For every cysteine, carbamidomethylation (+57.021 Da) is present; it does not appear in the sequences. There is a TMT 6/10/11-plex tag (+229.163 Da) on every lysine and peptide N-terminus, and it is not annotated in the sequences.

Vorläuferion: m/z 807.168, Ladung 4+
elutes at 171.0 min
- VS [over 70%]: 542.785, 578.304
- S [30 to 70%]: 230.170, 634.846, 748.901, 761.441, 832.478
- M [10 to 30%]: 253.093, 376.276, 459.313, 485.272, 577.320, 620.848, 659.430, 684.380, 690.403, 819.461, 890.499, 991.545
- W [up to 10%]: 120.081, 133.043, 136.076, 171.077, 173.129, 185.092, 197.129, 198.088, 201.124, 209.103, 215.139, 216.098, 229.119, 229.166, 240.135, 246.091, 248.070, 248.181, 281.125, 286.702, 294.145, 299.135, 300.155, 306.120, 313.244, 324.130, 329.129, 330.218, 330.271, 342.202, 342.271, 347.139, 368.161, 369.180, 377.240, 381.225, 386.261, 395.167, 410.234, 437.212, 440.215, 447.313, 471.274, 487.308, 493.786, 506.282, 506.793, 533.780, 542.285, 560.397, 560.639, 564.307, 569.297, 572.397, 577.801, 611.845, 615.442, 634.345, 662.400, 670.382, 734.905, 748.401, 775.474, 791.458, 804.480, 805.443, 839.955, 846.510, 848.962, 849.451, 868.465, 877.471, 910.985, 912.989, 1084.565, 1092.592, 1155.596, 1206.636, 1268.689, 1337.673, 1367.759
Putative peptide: FEALAAHDALVELSGAM[Oxidation]NTTACSLMK, probability 0.70 / FEALAAHDALVELSGAMNTTACSLM[Oxidation]K, probability 0.30
From protein: Fumarate hydratase, mitochondrial (FH, P07954); Observed mass: 3224.643 Da
Ion assignments, taking the likeliest candidate:
m/z 376.28: y1
m/z 377.24: b1
m/z 506.28: b2
m/z 577.32: b3
m/z 690.40: b4
m/z 761.44: b5
m/z 832.48: b6
m/z 485.27: b7 2+
m/z 1084.57: b8
m/z 542.79: b8 2+
m/z 1155.60: b9
m/z 578.30: b9 2+
m/z 1268.69: b10
m/z 634.85: b10 2+
m/z 1367.76: b11
m/z 684.38: b11 2+
m/z 748.90: b12 2+
m/z 805.44: b13 2+
m/z 848.96: b14 2+
m/z 877.47: b15 2+
m/z 912.99: b16 2+
m/z 849.45: y5-H2O
m/z 1337.67: y10-CH4SO
m/z 533.78: b8-H2O 2+
m/z 569.30: b9-H2O 2+
m/z 839.96: b14-H2O 2+
m/z 868.47: b15-H2O 2+
m/z 804.48: a6
m/z 173.13: int. LS-CO
m/z 198.09: int. NT-H2O
m/z 201.12: int. LS
m/z 209.10: int. AH
m/z 216.10: int. NT
m/z 229.12: int. VE
m/z 248.07: int. CS
m/z 253.09: int. HD
m/z 300.16: int. DAL
m/z 324.13: int. AHD
m/z 342.20: int. LVE
m/z 395.17: int. AAHD
m/z 437.21: int. HDAL
m/z 120.08: F immonium
m/z 133.04: C(cam) immonium
m/z 230.17: whole tag

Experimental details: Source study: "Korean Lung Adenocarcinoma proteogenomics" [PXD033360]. The sample was sourced from Homo sapiens. Recorded for this sample: material: lung tissue; clinical group: never-smoker lung adenocarcinoma without EGFR or ALK alteration; extract: tryptic peptides, high-pH reversed-phase fraction, global proteome; fraction: 18. Proteins were cut into peptides with trypsin. The fragmentation method was HCD, and the measurements were made on Q Exactive.